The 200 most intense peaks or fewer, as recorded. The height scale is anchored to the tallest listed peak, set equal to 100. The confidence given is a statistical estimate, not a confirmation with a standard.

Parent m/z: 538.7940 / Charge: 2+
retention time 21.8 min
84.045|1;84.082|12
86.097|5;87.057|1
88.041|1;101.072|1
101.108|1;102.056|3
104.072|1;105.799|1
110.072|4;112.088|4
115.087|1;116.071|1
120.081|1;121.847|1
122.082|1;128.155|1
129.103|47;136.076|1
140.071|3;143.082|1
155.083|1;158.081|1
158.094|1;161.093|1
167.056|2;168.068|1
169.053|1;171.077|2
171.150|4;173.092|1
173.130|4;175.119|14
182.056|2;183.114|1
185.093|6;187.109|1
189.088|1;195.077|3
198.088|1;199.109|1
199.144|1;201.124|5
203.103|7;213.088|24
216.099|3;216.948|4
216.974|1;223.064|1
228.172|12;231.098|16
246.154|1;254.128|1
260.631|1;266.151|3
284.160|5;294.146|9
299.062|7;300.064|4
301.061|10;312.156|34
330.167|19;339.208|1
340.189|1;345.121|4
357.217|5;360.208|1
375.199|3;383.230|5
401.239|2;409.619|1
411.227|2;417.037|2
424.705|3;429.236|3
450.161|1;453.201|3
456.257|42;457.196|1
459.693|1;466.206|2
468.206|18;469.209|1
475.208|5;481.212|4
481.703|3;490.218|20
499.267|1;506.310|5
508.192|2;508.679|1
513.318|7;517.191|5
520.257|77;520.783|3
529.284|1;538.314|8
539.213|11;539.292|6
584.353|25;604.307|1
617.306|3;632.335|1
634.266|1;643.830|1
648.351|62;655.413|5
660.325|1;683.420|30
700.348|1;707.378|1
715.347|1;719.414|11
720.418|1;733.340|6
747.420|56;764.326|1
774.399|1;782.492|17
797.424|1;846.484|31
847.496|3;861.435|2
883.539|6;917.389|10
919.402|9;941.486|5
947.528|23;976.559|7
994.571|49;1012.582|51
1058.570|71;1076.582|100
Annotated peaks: imm. E-H2O at 84.045, imm. K-NH3 at 84.082, imm. K at 101.108, a1 at 102.056, imm. R-NH3 at 112.088, y1-NH3 at 158.094, y1 at 175.119, a2 at 203.103, b2-H2O at 213.088, b2 at 231.098, y4^2 at 260.631, b3-H2O at 312.156, b3 at 330.167, a4 at 401.239, b4-H2O at 411.227, b4 at 429.236, y4-CH4SO at 456.257, y4 at 520.257, y5-CH4SO at 584.353, y5 at 648.351, y6-CH4SO at 683.420, y6 at 747.420, y7-CH4SO at 782.492, y7 at 846.484, y8-CH4SO at 883.539, y8 at 947.528, parent at 1076.582
Sequences that fit:
* ETVVKPM[Oxidation]TR (very strong)
PTMs: oxidation on M7 | Formula: C45H81N13O15S | Calculated monoisotopic mass: 1075.5696 Da | Error: +3.6 ppm | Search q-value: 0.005 | Source protein: Unconventional myosin-Vc (MYO5C, Q9NQX4) | Protein positions: 383-391 | Precursor neutral mass: 1075.573 Da

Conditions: Organism: Homo sapiens. Sample conditions: extract: MHC class I immunoprecipitated peptides. No protease digestion was performed before the peptides were measured. Run on orbitrap.